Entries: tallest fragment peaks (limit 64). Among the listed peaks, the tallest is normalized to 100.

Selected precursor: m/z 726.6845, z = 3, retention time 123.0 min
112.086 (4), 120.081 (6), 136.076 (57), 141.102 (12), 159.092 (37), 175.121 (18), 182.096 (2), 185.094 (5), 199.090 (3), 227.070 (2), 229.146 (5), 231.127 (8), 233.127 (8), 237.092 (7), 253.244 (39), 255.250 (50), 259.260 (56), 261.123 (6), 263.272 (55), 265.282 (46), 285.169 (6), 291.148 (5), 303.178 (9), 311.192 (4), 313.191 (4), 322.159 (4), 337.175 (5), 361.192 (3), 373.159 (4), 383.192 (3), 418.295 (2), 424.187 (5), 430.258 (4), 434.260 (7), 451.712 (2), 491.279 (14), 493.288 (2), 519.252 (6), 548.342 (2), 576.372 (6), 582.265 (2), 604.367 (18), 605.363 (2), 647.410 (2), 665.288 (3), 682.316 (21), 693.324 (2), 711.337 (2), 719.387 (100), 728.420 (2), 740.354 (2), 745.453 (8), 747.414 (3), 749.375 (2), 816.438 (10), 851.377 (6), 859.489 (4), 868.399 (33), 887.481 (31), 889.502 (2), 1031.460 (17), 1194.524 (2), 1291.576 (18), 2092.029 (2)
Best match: (tmtpro)-EGIDPAPYYWYTDQR (0.99)
Modified residues: a TMTpro tag on the N-terminus | Calculated mass: 2177.0390 Da | Backbone bonds with an ion: 13 of 14 | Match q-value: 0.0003 | Measured neutral mass: 2177.032 Da
Ions assigned:
ion	m/z
b4	719.39
imm(Y)	136.08
imm(W)	159.09
y6	868.40
b6	887.48
y5	682.32
y1	175.12
b3	604.37
y9	1291.58
y7	1031.46
b2	491.28
b5	816.44
y2	303.18
int PY-CO	233.13
b1	434.26
y4	519.25
y6-NH3	851.38
y2-H2O	285.17
a3	576.37
int PY	261.12
int PYY	424.19
imm(R-NH3)	112.09
a6	859.49
int GIDP	383.19
y5-NH3	665.29
y8	1194.52

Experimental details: Source species: Cricetulus griseus. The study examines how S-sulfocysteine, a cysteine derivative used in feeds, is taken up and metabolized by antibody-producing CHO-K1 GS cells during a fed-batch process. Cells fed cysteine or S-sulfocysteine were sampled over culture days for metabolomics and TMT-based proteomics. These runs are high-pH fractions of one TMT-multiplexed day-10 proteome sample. Sample details: run type: fraction series; strain: CHO-K1 GS; material: cells; extract: tryptic peptides, high pH reversed-phase fraction; fraction: fraction 2. The digestion used trypsin. For these measurements the instrument was timsTOF Pro.